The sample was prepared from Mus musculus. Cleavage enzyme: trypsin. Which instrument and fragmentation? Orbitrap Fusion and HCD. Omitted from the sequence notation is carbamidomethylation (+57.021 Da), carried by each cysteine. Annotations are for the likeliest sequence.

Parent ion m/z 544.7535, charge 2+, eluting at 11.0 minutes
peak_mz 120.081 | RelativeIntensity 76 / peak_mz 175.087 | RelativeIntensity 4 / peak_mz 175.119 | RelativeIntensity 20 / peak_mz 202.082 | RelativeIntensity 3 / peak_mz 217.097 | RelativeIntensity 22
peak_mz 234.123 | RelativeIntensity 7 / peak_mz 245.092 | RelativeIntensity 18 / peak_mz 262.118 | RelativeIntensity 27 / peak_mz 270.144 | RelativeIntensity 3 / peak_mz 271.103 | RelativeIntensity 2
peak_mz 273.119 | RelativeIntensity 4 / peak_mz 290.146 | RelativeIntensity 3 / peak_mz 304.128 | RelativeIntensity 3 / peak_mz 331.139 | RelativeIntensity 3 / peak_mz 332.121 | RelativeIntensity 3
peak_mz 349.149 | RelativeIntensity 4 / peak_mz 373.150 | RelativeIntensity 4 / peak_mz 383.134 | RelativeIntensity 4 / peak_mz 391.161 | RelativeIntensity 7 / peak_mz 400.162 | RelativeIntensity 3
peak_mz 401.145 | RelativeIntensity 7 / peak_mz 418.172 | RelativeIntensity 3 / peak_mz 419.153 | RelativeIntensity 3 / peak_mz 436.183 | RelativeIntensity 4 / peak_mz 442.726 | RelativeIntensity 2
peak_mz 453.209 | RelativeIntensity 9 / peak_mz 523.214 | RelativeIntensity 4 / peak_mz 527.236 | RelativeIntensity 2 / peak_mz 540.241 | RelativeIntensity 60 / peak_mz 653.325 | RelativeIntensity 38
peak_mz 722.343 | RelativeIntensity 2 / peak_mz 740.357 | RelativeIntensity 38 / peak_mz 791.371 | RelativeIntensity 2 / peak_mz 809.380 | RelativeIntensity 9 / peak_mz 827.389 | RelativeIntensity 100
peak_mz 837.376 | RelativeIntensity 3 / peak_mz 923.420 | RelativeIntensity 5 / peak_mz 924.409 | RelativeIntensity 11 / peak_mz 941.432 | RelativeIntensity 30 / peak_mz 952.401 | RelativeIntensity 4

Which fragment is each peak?
immonium F 120.081; y(1) 175.119; internal NS 202.082; a(2) 234.123; b(2)-NH3 245.092; b(2) 262.118; y(2)-NH3 273.119; y(2) 290.146; b(3)-H2O 331.139; b(3)-NH3 332.121; b(3) 349.149; b(4)-H2O 418.172; b(4)-NH3 419.153; b(4) 436.183; y(3) 453.209; y(4)-NH3 523.214; y(4) 540.241; y(5) 653.325; y(6)-H2O 722.343; y(6) 740.357; y(7)-H2O 809.380; y(7) 827.389; y(8)-H2O 923.420; y(8)-NH3 924.409; y(8) 941.432

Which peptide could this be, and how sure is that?
FNSSISYDR
Est. probability: 99%
Other possibilities: none found